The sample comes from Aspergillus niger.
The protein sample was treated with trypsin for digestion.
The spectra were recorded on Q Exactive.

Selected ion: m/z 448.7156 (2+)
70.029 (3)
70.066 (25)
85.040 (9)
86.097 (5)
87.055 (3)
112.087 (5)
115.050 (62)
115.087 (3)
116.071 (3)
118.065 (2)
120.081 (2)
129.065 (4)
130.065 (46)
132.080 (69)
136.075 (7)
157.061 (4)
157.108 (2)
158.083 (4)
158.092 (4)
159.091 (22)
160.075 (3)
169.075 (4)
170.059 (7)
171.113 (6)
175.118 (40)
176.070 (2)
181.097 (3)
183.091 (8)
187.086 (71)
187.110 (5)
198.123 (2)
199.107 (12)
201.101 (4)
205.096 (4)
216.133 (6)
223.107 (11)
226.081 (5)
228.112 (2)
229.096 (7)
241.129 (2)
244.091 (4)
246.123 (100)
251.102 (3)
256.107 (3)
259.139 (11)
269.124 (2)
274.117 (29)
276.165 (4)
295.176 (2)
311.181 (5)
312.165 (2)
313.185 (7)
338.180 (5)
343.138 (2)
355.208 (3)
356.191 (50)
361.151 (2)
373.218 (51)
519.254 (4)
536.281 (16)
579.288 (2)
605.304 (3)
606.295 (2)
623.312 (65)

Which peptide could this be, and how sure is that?
- SWSYPTR | firm, 99%

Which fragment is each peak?
y1 at 175.118; y2 at 276.165; y3 at 373.218; y4 at 536.281; y5 at 623.312; b2 at 274.117; b3 at 361.151; y1-H2O at 157.108; y1-NH3 at 158.092; y2-NH3 at 259.139; y3-H2O at 355.208; y3-NH3 at 356.191; y4-NH3 at 519.254; y5-H2O at 605.304; b2-H2O at 256.107; b3-H2O at 343.138; a2 at 246.123; internal PT-CO at 171.113; internal PT-H2O at 181.097; internal PT at 199.107; internal SY-CO at 223.107; internal SY at 251.102; immonium P at 70.066; immonium R-NH3 at 112.087; immonium Y at 136.075; immonium W at 159.091